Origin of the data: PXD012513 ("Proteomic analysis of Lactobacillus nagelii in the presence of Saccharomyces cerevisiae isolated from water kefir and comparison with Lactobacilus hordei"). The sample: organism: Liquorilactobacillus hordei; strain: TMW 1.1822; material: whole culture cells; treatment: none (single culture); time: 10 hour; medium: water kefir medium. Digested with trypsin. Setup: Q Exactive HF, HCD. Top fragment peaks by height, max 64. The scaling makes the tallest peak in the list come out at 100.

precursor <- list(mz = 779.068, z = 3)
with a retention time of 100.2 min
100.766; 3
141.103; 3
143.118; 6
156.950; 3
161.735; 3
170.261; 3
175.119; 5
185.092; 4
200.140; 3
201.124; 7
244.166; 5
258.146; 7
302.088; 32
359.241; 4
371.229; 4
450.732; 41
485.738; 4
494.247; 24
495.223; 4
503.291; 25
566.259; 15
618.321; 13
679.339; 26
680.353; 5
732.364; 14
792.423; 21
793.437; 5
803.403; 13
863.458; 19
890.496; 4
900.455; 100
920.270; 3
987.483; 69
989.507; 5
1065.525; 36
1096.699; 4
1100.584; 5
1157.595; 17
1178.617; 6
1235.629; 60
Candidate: DIEHAILASDLGISPANDGSAIR, confident
Molecular formula: C99H163N29O36
Calculated mass: 2334.1816 Da
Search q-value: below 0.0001
Taxon: Liquorilactobacillus hordei
Interpreted peaks: 175.119 is y1, 359.241 is y3, 503.291 is y5, 618.321 is y6, 732.364 is y7, 803.403 is y8, 900.455 is y9, 450.732 is y9++, 987.483 is y10, 494.247 is y10++, 1100.584 is y11, 1157.595 is y12, 495.223 is b4, 566.259 is b5, 679.339 is b6, 792.423 is b7, 863.458 is b8, 1065.525 is b10, 1178.617 is b11, 1235.629 is b12, 485.738 is y10-NH3++, 201.124 is a2, 185.092 is internal-SP, 258.146 is internal-GIS, 371.229 is internal-LGIS